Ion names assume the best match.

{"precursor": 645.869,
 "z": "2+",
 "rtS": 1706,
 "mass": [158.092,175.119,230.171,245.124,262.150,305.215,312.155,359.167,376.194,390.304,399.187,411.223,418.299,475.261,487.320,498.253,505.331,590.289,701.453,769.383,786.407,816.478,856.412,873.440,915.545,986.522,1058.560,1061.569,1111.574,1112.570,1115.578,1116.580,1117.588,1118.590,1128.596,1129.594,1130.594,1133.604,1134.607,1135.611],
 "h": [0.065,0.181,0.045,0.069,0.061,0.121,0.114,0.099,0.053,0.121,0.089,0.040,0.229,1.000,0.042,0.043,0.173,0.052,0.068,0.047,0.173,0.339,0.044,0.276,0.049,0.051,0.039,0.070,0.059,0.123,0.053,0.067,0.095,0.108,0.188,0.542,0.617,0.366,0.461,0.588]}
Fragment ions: 175.119 = y1+, 262.150 = y2+, 376.194 = y3+, 475.261 = y4+, 590.289 = y5+, 786.407 = y7+, 873.440 = y8+, 418.299 = b1+, 505.331 = b2+, 701.453 = b4+, 816.478 = b5+, 915.545 = b6+, 158.092 = y1-NH3+, 245.124 = y2-NH3+, 359.167 = y3-NH3+, 769.383 = y7-NH3+, 856.412 = y8-NH3+, 487.320 = b2-H2O+, 390.304 = a1+, 312.155 = internal PVD, 399.187 = internal SPVD, 411.223 = internal PVDV, 305.215 = cleaved tag
Ranked matches:
- [TMTpro]-ISPVDVNSR (near certain, 99%)
Chemical formula: C49[13C]7H96N14[15N]2O18
Theoretical neutral mass: 1289.7264 Da
Bonds covered: 7 of 8
Organism: Homo sapiens
Measured neutral mass: 1289.723 Da
Residues the ladder does not order: P3-V4

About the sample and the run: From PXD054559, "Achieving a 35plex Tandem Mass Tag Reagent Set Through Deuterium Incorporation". Source species: Homo sapiens. Sample details: material: cells. Protein digestion was performed with trypsin. MS2 fragmentation method: HCD.